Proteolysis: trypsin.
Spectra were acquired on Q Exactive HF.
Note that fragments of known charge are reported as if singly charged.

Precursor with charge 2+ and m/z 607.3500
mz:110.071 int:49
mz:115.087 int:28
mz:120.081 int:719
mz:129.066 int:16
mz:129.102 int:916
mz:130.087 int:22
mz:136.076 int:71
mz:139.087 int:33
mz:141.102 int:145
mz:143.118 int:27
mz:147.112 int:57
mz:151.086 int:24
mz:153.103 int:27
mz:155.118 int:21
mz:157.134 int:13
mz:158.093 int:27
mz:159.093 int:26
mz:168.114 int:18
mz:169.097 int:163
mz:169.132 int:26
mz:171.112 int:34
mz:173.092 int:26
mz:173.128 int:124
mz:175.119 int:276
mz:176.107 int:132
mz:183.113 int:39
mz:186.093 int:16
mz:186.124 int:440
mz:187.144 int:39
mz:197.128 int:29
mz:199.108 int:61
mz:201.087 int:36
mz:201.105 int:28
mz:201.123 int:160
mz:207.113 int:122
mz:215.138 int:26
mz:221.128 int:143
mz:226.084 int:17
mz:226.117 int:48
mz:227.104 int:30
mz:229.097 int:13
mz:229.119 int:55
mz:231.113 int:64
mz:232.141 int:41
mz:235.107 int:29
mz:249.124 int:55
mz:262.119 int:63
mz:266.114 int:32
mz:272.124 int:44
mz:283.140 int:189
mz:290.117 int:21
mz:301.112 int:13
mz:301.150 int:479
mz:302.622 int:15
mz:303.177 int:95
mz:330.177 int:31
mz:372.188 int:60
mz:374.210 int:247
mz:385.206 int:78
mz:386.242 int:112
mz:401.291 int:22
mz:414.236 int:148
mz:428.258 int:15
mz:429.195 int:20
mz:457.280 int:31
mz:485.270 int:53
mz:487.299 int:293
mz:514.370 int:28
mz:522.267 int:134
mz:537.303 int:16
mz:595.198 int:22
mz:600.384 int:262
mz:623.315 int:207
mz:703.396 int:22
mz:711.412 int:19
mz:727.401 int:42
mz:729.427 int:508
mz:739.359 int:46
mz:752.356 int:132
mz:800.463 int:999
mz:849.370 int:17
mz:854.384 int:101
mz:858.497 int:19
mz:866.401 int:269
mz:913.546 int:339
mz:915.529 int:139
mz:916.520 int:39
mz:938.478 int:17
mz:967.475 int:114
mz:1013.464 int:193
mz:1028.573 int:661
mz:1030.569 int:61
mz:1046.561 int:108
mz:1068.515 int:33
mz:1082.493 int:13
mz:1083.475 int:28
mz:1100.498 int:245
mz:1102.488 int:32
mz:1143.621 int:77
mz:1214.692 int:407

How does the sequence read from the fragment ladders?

Neutral precursor mass: 1212.685 Da, from m/z 607.3500 at charge 2+.

y series, read from the C-terminus, beginning at water plus a proton (19.018):
y1 175.119: +156.101 = R
y2 232.141: +57.022 = G
y3 303.177: +71.036 = A
y4 374.210: +71.033 = A
y5 487.299: +113.089 = L/I
y6 600.384: +113.085 = L/I
y7 729.427: +129.043 = E
y8 800.463: +71.036 = A
y9 913.546: +113.083 = L/I
y10 1028.573: +115.027 = D
From the last y ion to the whole peptide (MH+): 185.12 = tentatively G + K, order unknown

Starting from a proton (1.007), the b series reads from the N-terminus:
b2 186.124: +185.117 = tentatively G + K, order unknown
b3 301.150: +115.026 = D
b4 414.236: +113.086 = L/I
b5 485.270: +71.034 = A
b7 727.401: +242.131 = tentatively E + L/I, or K + N, order unknown

So far the sequence reads [gap 185.117]DLAELLAAGR, with masses in place of the unread parts. L = Leu or Ile.

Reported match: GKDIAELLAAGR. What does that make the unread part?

185.117 = GK (calculated 185.116)
The whole peptide comes to 1212.683 Da, against 1212.685 measured.

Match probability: 98%
Assigned peaks: internal AG 129.066, y1-NH3 158.093, b2-H2O 168.114, b2-NH3 169.097, internal AE-CO 173.092, y1 175.119, b2 186.124, internal AE 201.087, internal DI-CO 201.123, internal DI 229.119, y2 232.141, b3-H2O 283.140, b3 301.150, y3 303.177, y4 374.210, a4 386.242, b4 414.236, internal DIAE 429.195, y9++ 457.280, b5 485.270, y5 487.299, y6 600.384, y7-H2O 711.412, b7 727.401, y7 729.427, y8 800.463, y9 913.546, y10 1028.573